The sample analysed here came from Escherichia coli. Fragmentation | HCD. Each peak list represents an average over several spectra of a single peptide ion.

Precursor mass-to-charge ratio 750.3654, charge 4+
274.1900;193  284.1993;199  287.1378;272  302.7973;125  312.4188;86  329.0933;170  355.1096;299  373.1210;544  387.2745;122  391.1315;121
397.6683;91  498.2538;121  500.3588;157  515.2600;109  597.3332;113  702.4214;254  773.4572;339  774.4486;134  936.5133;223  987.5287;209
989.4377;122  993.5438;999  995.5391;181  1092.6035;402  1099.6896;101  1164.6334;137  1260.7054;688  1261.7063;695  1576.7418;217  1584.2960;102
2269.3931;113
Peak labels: 274.1900 is y2 +VR, 387.2745 is y3 +L, 500.3588 is y4 +L, 702.4214 is y6 +SD, 773.4572 is y7 +A, 936.5133 is y8 +Y, 993.5438 is y9 +G, 1092.6035 is y10 +V, 1260.7054 is y12 +PA, 995.5391 is y20-H2O²⁺, 287.1378 is int. TAN, 774.4486 is y7 isotope, 1261.7063 is y12 isotope
Candidate peptides:
#1 VVGMQC(cam)GGSDAFSGVTANPAVGYASDLLVR	fairly high, 90%
Mods: carbamidomethylation on C6
Elemental formula: C128H204N36O43S2
Calculated monoisotopic mass: 2997.4324 Da
Share of listed intensity explained: 61%
Residues whose order the peaks leave open: V1-N18, P19-A20, S25-D26, V29-R30